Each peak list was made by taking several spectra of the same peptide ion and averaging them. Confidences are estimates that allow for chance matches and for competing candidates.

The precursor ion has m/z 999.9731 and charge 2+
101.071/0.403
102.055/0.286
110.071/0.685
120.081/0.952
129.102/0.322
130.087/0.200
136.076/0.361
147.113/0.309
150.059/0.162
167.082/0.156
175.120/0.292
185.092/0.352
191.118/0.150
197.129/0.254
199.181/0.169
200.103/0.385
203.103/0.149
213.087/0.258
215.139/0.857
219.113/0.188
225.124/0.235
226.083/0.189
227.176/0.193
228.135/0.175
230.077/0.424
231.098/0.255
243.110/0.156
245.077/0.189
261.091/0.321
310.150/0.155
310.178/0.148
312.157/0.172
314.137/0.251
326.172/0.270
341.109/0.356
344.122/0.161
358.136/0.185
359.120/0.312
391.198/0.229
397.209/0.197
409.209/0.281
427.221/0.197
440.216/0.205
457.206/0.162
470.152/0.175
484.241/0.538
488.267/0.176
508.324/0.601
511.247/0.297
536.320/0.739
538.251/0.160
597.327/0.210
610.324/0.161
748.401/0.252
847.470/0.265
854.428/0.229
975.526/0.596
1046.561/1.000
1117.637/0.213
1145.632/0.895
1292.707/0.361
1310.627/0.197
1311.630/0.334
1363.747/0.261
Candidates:
  ELTTEIDN[Deamidated]N[Deamidated]IEQISSYK (90%)
Modifications: deamidation on N8 and deamidation on N9
Molecular formula: C85H135N19O36
Calculated monoisotopic mass: 1997.9317 Da
Share of listed intensity explained: 24%
Bond coverage: 6 of 16
Residues the ladder does not order: E1-I10, E11-Q12
Peak identities: 147.113 is y(1)+, 310.178 is y(2)+, 397.209 is y(3)+, 484.241 is y(4)+, 597.327 is y(5)+, 854.428 is y(7)+, 129.102 is y(1)-H2O+, 130.087 is y(1)-NH3+, 225.124 is b(2)-H2O+, 326.172 is b(3)-H2O+, 427.221 is b(4)-H2O+, 102.055 is a(1)+, 215.139 is a(2)+, 101.071 is imm(Q), 136.076 is imm(Y)

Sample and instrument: The material is from Escherichia coli. The fragmentation method was HCD.